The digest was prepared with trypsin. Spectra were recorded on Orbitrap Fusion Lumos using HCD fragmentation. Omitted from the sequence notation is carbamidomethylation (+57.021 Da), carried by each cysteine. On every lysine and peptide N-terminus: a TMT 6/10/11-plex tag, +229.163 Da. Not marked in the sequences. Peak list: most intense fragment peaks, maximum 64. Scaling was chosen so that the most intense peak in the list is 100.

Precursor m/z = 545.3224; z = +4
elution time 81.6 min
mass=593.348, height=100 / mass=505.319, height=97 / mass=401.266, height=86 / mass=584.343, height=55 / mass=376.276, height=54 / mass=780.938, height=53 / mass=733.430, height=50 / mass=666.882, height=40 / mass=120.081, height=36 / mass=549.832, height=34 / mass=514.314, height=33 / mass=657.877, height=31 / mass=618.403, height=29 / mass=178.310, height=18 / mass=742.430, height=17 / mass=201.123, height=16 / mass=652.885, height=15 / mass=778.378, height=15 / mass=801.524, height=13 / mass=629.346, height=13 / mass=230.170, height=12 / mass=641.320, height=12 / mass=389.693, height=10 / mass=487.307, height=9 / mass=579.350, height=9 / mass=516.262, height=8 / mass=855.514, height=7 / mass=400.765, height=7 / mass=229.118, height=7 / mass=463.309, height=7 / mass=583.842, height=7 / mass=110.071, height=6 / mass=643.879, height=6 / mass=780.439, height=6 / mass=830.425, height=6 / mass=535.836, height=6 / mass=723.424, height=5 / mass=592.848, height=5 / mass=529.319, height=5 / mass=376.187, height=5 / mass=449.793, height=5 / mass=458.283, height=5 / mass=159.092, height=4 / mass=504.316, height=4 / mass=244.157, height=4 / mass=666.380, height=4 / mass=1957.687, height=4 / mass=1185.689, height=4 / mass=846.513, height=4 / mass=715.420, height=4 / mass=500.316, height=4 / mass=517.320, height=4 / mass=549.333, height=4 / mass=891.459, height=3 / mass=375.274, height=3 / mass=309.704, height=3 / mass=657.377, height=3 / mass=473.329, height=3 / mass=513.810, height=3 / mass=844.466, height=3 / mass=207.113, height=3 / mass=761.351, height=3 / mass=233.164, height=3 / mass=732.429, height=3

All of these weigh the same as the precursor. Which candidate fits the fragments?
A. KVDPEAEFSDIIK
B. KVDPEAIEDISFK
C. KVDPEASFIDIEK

Answer: C

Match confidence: 99%
Peaks accounted for: [(376.276, "y1"), (505.319, "y2"), (618.403, "y3"), (309.704, "y3++"), (733.430, "y4"), (846.513, "y5"), (801.524, "b3"), (401.266, "b3++"), (449.793, "b4++"), (514.314, "b5++"), (549.832, "b6++"), (1185.689, "b7"), (593.348, "b7++"), (666.882, "b8++"), (723.424, "b9++"), (780.938, "b10++"), (487.307, "y2-H2O"), (244.157, "y2-H2O++"), (715.420, "y4-H2O"), (584.343, "b7-H2O++"), (657.877, "b8-H2O++"), (201.123, "internal-ID-CO"), (229.118, "internal-ID"), (376.187, "internal-FID"), (120.081, "Imm-F"), (230.170, "whole tag")]